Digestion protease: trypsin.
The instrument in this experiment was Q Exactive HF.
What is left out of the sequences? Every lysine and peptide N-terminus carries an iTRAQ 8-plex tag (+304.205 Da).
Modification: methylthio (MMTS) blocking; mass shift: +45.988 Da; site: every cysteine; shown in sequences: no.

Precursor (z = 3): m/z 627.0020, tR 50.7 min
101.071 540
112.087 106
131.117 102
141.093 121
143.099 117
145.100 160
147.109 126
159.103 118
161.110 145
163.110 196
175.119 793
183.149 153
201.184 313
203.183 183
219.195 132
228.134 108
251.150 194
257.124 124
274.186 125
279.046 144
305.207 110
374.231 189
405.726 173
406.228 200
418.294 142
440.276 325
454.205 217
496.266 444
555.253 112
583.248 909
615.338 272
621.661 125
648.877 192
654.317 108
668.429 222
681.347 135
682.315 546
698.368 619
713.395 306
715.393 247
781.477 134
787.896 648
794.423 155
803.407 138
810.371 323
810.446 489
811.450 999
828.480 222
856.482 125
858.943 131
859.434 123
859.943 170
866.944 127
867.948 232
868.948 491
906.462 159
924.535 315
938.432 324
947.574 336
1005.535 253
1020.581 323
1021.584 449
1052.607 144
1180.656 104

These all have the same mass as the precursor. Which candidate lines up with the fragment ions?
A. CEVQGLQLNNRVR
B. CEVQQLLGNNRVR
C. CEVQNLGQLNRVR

B (CEVQQLLGNNRVR). Count of matched b and y ions: 9 for A, 12 for B and 9 for C.

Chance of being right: 0.99
Interpreted peaks: 175.119 (y1), 274.186 (y2), 715.393 (y6), 828.480 (y7), 648.877 (y11^2+), 713.395 (y12^2+), 454.205 (b1), 583.248 (b2), 682.315 (b3), 810.371 (b4), 938.432 (b5), 803.407 (b11^2+), 698.368 (y6-17), 811.450 (y7-17), 406.228 (y7-17^2+), 924.535 (y8-17), 1180.656 (y10-17), 555.253 (a2), 654.317 (a3), 228.134 (internal-VQ), 257.124 (internal-QQ), 101.071 (immonium Q), 112.087 (immonium R-17)